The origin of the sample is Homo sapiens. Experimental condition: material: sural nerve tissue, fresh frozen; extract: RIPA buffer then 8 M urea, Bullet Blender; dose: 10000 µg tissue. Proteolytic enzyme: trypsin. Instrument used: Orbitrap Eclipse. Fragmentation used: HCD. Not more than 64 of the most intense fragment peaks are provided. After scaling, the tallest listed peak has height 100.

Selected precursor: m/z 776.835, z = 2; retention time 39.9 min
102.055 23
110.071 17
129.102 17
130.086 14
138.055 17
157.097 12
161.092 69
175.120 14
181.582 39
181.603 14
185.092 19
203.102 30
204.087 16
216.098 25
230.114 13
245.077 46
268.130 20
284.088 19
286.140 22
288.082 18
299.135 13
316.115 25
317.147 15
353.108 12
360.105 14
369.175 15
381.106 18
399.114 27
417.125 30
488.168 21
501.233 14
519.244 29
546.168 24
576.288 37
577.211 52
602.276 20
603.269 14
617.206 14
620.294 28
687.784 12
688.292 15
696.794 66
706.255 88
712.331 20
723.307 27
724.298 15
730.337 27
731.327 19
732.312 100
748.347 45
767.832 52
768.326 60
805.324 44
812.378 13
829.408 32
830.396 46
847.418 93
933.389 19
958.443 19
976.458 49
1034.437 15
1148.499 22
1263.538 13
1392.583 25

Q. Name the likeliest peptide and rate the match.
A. TTTTNTQVEGDDEAA, 99%

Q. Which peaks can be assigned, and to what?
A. 102.055 is Imm-E; 161.092 is y2; 185.092 is b2-H2O; 203.102 is b2; 216.098 is int(TN); 230.114 is int(TQ); 245.077 is int(DE); 286.140 is b3-H2O; 288.082 is int(GDD); 299.135 is int(TTN-H2O); 316.115 is int(DEA); 317.147 is int(TTN); 360.105 is int(DDE); 417.125 is int(EGDD); 501.233 is b5-H2O; 519.244 is b5; 577.211 is y6; 602.276 is b6-H2O; 603.269 is b6-NH3; 620.294 is b6; 706.255 is y7; 730.337 is b7-H2O; 731.327 is b7-NH3; 748.347 is b7; 767.832 is precursor-H2O++; 768.326 is precursor-NH3++; 805.324 is y8; 829.408 is b8-H2O; 830.396 is b8-NH3; 847.418 is b8; 933.389 is y9; 958.443 is b9-H2O; 976.458 is b9; 1034.437 is y10; 1148.499 is b11; 1263.538 is b12; 1392.583 is b13